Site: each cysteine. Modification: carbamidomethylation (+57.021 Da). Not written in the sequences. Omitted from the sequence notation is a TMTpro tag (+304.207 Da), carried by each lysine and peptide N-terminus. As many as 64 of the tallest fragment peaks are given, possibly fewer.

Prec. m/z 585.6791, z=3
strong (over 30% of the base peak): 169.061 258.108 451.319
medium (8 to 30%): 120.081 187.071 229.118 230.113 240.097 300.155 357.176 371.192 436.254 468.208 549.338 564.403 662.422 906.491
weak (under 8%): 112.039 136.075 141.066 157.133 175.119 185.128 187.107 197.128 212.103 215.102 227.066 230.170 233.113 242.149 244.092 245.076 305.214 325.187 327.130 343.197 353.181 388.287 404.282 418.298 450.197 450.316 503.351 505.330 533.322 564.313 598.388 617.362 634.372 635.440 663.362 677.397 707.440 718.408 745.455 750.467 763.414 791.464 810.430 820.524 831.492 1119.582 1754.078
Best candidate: MLIEDVDALK
Est. probability: 0.99
Other possibilities: nothing close
Mods: only the fixed ones
Error: +0.6 ppm
Matched intensity: 28%
Bonds covered: 9 of 9
Source protein: RNA-binding protein 27 (Rbm27, Q5SFM8)
Residues whose order the peaks leave open: none
Annotation: 451.319 [y1], 549.338 [b2], 906.491 [b5], 662.422 [b3], 564.403 [y2], 436.254 [b1], 300.155 [internal DAL], 305.214 [intact tag], 791.464 [b4], 750.467 [y4], 635.440 [y3]

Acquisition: This sample is of Mus musculus origin. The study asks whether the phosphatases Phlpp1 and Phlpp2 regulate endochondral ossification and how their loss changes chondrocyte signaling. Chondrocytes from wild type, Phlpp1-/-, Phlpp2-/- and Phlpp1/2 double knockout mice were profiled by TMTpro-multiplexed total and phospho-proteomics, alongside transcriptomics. Recorded for this sample: material: chondrocytes; extract: total protein (unenriched); fraction: 04. The protein sample was treated with trypsin for digestion. Which instrument? Orbitrap Fusion Lumos.